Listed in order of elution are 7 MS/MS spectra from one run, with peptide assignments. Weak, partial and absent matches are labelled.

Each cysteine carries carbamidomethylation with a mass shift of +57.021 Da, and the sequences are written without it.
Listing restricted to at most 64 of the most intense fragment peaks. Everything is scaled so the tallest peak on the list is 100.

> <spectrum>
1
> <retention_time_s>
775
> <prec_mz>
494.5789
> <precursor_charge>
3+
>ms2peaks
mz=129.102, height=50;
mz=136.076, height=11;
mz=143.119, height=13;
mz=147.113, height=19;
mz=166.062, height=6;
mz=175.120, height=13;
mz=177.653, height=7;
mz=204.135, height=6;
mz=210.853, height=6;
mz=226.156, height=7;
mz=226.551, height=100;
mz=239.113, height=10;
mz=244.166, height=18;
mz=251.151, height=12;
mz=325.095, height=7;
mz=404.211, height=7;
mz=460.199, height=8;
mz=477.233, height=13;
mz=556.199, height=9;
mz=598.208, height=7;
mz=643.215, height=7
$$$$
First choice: unassigned
Precursor neutral mass: 1480.715 Da

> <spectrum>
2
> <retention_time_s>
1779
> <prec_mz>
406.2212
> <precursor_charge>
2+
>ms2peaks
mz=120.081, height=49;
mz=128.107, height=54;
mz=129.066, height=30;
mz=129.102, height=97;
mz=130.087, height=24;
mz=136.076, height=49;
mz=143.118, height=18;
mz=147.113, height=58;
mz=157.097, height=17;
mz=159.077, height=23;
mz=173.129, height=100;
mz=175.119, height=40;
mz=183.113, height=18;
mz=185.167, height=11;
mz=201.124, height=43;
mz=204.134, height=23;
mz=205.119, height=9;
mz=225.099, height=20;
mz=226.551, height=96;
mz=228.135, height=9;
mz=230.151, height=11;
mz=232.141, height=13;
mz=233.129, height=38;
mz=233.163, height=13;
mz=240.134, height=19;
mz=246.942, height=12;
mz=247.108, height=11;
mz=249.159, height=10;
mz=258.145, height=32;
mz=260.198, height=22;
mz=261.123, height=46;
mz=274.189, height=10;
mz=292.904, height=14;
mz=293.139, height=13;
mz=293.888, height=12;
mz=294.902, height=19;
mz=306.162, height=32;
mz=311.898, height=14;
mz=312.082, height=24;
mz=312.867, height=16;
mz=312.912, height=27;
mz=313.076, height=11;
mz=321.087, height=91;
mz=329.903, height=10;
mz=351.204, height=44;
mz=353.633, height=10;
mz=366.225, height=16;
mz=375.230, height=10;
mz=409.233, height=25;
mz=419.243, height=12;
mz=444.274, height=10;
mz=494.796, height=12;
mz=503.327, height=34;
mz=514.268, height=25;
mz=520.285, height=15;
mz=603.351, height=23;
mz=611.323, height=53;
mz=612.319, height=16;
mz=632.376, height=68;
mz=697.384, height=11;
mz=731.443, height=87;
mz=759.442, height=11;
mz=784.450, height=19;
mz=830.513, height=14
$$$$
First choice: VTPYFGK (prob. 0.80)
Precursor neutral mass: 810.428 Da
Fragment matches:
m/z 173.13: a2
m/z 129.10: y1-H2O
m/z 147.11: y1
m/z 611.32: y5
m/z 136.08: Imm-Y
m/z 120.08: Imm-F
m/z 351.20: y3
m/z 201.12: b2
m/z 306.16: y5²⁺
m/z 514.27: y4
m/z 130.09: y1-NH3
m/z 204.13: y2
m/z 183.11: b2-H2O

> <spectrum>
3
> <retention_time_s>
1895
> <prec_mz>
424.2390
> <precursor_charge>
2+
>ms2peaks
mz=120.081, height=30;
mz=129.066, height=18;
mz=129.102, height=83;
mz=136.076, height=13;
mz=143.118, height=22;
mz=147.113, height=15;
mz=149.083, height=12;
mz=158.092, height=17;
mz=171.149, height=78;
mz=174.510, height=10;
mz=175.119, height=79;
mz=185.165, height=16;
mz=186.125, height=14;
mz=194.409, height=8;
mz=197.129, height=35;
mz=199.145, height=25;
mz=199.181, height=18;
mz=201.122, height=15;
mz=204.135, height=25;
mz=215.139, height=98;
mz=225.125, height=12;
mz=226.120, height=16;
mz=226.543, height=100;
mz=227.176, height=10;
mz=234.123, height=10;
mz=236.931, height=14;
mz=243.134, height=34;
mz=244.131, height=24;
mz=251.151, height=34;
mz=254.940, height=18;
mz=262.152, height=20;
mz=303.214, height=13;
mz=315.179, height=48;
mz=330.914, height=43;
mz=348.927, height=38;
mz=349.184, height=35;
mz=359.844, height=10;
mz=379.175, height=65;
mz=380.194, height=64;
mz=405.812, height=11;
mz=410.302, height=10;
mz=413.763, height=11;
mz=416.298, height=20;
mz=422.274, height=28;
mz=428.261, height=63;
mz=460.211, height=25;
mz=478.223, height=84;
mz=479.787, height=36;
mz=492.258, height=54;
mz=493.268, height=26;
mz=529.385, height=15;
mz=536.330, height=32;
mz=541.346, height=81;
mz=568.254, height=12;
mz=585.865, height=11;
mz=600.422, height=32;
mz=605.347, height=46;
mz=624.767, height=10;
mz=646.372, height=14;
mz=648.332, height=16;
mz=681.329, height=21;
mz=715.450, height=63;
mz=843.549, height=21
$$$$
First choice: unknown
Precursor neutral mass: 846.463 Da

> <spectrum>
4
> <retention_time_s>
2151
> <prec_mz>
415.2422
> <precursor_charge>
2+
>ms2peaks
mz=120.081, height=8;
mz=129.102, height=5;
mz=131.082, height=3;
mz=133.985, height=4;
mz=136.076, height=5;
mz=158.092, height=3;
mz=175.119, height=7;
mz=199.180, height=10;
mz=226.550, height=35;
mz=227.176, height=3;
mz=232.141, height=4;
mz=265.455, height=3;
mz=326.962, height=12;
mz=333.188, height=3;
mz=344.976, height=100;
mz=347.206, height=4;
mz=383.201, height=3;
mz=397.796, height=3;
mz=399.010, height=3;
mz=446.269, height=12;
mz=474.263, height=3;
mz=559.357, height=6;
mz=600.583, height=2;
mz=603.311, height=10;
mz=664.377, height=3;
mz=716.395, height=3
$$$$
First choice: LLEIEGR (prob. 0.90)
PTMs: none
Molecular formula: C36H64N10O12
Error: -0.8 ppm
Precursor neutral mass: 828.470 Da
Residues whose order the peaks leave open: I4-E5
Fragment matches:
m/z 603.31: y5
m/z 199.18: a2
m/z 175.12: y1
m/z 232.14: y2
m/z 474.26: y4
m/z 716.40: y6
m/z 158.09: y1-NH3
m/z 227.18: b2

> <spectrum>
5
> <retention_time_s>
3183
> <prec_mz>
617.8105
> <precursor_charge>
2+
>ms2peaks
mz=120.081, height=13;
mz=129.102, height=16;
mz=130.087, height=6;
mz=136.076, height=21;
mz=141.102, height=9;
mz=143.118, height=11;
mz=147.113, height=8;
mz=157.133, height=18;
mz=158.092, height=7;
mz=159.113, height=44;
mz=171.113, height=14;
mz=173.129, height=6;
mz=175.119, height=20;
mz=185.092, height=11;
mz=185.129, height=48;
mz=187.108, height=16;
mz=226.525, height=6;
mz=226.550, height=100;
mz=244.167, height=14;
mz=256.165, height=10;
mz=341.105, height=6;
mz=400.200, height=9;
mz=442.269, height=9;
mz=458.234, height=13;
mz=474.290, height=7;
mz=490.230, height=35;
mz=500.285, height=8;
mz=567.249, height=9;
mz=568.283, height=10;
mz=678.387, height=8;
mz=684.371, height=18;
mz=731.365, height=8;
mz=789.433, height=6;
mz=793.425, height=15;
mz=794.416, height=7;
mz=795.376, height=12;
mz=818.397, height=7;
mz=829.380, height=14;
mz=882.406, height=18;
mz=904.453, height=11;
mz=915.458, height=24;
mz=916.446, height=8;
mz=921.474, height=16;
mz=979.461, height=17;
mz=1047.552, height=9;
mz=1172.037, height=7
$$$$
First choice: LAACFEPDAIK (prob. 0.30)
Precursor neutral mass: 1233.606 Da
Fragment matches:
m/z 185.13: b2
m/z 490.23: y8²⁺
m/z 157.13: a2
m/z 979.46: y8
m/z 129.10: y1-H2O
m/z 120.08: Imm-F
m/z 256.17: b3
m/z 147.11: y1
m/z 130.09: y1-NH3

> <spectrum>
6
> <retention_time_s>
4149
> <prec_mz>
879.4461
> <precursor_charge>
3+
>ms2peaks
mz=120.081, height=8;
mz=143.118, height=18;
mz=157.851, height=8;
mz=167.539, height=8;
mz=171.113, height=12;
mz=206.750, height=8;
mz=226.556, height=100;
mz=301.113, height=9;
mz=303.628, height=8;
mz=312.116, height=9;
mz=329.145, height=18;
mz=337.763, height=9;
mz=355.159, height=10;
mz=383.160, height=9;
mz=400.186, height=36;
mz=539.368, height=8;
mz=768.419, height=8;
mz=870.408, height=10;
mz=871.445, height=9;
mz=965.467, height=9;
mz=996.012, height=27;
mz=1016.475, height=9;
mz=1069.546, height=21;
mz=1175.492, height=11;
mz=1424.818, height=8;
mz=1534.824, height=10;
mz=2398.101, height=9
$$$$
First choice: VNDAVFPACQGGPHNNTIAGIATALK (prob. 0.60)
Precursor neutral mass: 2635.316 Da
Fragment matches:
m/z 400.19: b4
m/z 996.01: y20²⁺
m/z 1069.55: y21²⁺
m/z 329.15: b3
m/z 1534.82: y16
m/z 312.12: b3-NH3
m/z 301.11: NDA internal
m/z 383.16: b4-NH3
m/z 120.08: Imm-F

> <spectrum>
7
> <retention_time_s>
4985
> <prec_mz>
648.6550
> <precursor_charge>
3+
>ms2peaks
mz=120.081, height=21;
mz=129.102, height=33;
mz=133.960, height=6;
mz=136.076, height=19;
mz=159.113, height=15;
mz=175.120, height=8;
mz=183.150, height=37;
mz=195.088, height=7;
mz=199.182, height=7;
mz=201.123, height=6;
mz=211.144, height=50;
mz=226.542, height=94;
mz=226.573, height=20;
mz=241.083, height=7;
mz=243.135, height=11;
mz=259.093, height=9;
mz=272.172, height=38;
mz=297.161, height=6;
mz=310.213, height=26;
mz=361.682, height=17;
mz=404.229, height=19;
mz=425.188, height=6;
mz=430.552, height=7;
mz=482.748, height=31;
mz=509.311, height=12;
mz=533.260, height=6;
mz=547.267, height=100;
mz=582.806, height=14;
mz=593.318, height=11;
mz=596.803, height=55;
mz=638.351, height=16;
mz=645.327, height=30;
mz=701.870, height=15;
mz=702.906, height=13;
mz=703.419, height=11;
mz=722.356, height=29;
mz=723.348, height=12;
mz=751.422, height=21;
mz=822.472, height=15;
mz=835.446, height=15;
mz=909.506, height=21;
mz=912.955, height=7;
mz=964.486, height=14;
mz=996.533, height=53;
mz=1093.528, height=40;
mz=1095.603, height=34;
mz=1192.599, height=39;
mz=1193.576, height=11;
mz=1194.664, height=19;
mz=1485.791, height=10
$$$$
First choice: [Gln->pyro-Glu]-QVVEKFYSDGGLSFTQR (prob. 0.35)
Precursor neutral mass: 1942.943 Da
Fragment matches:
m/z 482.75: b8²⁺
m/z 751.42: y6
m/z 120.08: Imm-F
m/z 136.08: Imm-Y
m/z 404.23: y3
m/z 964.49: b8
m/z 175.12: y1

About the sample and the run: Sample organism: Fomitopsis pinicola. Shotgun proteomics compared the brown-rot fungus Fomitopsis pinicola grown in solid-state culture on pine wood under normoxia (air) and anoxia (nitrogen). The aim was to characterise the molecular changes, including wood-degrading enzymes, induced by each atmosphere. The protease used was trypsin. Analysis was carried out on Orbitrap Exploris 480.